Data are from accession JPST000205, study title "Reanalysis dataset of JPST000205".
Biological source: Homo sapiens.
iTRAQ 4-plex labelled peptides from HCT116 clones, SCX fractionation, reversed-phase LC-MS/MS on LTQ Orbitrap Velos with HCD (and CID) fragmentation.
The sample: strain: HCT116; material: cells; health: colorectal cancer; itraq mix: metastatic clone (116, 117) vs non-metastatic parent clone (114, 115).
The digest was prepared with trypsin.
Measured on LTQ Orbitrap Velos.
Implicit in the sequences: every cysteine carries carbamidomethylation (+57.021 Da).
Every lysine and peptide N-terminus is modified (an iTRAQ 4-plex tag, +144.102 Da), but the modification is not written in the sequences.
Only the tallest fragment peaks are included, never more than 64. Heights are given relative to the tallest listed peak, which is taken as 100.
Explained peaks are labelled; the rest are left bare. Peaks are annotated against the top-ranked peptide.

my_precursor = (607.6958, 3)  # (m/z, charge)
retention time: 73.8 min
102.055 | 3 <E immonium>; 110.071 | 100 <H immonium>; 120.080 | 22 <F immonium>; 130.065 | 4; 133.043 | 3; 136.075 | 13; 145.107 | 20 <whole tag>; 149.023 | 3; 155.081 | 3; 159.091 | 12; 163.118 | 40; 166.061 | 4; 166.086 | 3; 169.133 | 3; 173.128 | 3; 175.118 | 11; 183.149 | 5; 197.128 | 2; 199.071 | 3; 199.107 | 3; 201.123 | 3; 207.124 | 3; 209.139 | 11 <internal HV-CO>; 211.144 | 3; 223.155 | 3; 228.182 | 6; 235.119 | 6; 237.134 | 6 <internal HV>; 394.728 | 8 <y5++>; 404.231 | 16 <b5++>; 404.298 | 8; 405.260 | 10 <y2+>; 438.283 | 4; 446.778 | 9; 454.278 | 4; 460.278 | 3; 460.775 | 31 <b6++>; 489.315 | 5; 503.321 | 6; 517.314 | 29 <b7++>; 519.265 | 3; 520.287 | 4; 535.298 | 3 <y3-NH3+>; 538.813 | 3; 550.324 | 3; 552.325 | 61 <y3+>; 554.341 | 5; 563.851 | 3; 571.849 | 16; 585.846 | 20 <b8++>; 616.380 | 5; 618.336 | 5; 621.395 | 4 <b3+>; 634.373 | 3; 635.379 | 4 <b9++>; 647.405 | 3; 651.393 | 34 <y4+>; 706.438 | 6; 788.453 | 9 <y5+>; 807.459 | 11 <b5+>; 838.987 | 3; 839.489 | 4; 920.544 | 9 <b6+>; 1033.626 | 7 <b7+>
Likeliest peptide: GFKGELIHVFNK
Probability correct: 99%
Calculated mass: 1820.0674 Da | Bonds covered: 7 of 11 | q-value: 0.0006 | Taxon: Homo sapiens | Measured neutral mass: 1820.066 Da | Order taken from the database: G1-K3, G4-E5, N11-K12